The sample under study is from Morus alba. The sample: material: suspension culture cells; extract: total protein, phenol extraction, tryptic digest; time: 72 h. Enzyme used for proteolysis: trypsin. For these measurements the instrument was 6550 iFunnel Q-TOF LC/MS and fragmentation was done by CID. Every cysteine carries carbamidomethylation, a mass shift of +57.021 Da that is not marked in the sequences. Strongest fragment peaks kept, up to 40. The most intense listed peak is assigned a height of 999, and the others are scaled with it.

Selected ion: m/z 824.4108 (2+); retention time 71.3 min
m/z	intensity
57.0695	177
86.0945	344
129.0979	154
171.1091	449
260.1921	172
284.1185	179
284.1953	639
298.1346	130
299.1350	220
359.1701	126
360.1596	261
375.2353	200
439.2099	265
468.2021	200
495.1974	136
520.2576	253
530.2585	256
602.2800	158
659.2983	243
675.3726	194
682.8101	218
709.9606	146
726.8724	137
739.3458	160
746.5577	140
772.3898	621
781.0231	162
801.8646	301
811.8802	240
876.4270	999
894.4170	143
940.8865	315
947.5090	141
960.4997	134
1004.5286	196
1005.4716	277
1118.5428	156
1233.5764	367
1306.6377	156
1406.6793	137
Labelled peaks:
ion	m/z
imm. L/I	86.0945
b3	284.1953
int LMD	360.1596
y3	375.2353
b5	530.2585
y12²⁺	682.8101
y13²⁺	739.3458
b7	772.3898
y8	876.4270
y9	1005.4716
y10	1118.5428
y11	1233.5764
Top candidate: AVLMDLEPGTMDSIR
Conf.: 0.65
Could also be: AVLMDLEPGTMDSLR (confidence 0.35)
The sequence fits with Ile and with Leu.
Neutral mass: 1646.807 Da